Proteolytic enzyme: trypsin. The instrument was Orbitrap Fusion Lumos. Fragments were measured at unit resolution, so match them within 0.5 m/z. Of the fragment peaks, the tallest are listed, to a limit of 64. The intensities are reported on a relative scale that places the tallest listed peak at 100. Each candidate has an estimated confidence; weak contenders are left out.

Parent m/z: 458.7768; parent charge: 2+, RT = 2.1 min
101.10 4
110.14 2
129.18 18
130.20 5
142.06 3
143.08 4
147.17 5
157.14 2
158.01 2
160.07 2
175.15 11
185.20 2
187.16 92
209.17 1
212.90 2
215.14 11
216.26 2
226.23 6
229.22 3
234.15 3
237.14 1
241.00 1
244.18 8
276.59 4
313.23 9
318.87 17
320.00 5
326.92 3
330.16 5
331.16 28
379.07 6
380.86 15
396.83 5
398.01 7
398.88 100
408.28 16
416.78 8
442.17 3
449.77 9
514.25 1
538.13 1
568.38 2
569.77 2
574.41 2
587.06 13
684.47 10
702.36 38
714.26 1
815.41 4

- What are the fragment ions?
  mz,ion
129.18,y1-H2O
147.17,y1
187.16,a2
215.14,b2
234.15,y2
313.23,y3-H2O
330.16,b3
331.16,y3
408.28,y7++
442.17,y4-NH3
449.77,prec-H2O++
568.38,b5-H2O
684.47,y6-H2O
702.36,y6
815.41,y7

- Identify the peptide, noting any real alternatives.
  TLDKKPSK
Probability correct: 0.99

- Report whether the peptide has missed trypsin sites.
  Missed after K4; count 1.